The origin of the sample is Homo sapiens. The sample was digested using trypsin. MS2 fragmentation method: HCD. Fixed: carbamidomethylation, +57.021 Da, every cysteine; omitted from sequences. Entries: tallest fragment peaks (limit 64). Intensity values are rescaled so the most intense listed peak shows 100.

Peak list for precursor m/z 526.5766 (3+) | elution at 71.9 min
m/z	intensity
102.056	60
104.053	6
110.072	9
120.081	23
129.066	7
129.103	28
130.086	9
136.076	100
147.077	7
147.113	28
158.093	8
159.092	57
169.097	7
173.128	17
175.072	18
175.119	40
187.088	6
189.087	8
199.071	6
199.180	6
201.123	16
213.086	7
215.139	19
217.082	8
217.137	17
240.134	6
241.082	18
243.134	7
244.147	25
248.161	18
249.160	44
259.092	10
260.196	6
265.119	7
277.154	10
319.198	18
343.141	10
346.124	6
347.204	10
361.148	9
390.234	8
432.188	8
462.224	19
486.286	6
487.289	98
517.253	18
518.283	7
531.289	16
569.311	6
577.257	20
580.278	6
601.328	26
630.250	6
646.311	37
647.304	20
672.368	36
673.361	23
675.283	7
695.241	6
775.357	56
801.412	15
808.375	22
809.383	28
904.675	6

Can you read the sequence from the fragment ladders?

Converting the precursor at m/z 526.5766 (3+) to neutral mass gives 1576.708 Da.

y-ion series, C-terminus onward, starting at 19.018 (water plus a proton):
y1 147.113: +128.095 = K
y2 248.161: +101.048 = T
y3 319.198: +71.037 = A
y4 390.234: +71.036 = A
y5 487.289: +97.055 = P
y6 601.328: +114.039 = N
y7 672.368: +71.040 = A
y8 801.412: +129.044 = E
Spacing between the final y ion and MH+: 776.30 = residues left unassigned

Beginning at a proton (1.007), read the b ions from the N-terminus:
b2 175.072: +174.065 = possibly S + S
b3 361.148: +186.076 = W
b4 432.188: +71.040 = A

Joining the ladders at b 432.188 and y 801.412: 345.12 = residues left unassigned

Putting the steps together: (174.065 Da)WA(345.12 Da)EANPAATK. This is not a full sequence.

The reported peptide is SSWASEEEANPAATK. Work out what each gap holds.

SS weighs 174.064, for the gap of 174.065.
SEE weighs 345.117, for the gap of 345.12.
Peptide mass: 1576.701 Da (calculated).

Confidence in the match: 0.99
What each peak is: {"147.113": "y1", "248.161": "y2", "319.198": "y3", "390.234": "y4", "487.289": "y5", "244.147": "y5++", "601.328": "y6", "672.368": "y7", "801.412": "y8", "175.072": "b2", "361.148": "b3", "432.188": "b4", "129.103": "y1-H2O", "130.086": "y1-NH3", "343.141": "b3-H2O", "630.250": "b6-H2O", "147.077": "a2", "240.134": "int(PAA)", "346.124": "int(SEE)", "102.056": "imm(E)", "159.092": "imm(W)"}